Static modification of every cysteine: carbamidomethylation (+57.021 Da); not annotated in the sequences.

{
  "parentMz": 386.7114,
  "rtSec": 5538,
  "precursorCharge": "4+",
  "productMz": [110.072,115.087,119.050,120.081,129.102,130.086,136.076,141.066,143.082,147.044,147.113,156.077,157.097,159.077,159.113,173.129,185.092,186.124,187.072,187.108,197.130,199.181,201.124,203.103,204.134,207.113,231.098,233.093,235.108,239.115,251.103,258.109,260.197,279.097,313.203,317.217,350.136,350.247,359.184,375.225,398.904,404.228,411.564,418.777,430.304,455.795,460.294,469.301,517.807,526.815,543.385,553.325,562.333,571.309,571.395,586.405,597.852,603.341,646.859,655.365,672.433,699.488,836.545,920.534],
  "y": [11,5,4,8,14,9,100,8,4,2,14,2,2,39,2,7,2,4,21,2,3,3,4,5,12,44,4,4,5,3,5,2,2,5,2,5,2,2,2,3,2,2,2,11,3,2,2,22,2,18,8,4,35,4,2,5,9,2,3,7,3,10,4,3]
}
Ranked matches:
#1 AYDAADTHLRILGK (confidence 0.99)
Modifications: none
Formula: C68H110N20O21
Error: +0.7 ppm
Matched intensity: 83%
Cleavages seen: 12 of 13
Taxon: Homo sapiens
Order not shown by the fragments: A1-Y2
Peak labels: 110.072 (imm H), 115.087 (internal-AA-CO), 129.102 (y1-H2O), 130.086 (y1-NH3), 136.076 (imm Y), 143.082 (internal-AA), 147.113 (y1), 159.077 (internal-DA-CO), 159.113 (y3++), 186.124 (y2-H2O), 187.072 (internal-DA), 187.108 (y2-NH3), 204.134 (y2), 207.113 (a2), 235.108 (b2), 239.115 (internal-TH), 251.103 (internal-YD-CO), 258.109 (internal-DAA), 279.097 (internal-YD), 313.203 (y8+++), 317.217 (y3), 350.136 (b3), 350.247 (y6++), 375.225 (y10+++), 398.904 (y11+++), 418.777 (y7++), 430.304 (y4), 460.294 (y8-H2O++), 469.301 (y8++), 517.807 (y9-H2O++), 526.815 (y9++), 553.325 (y10-H2O++), 562.333 (y10++), 586.405 (y5), 597.852 (y11++), 646.859 (y12-NH3++), 655.365 (y12++), 699.488 (y6), 836.545 (y7)

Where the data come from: Source species: Homo sapiens. The sample: method: Q Exactive, LC-MS/MS. The fragmentation method was HCD.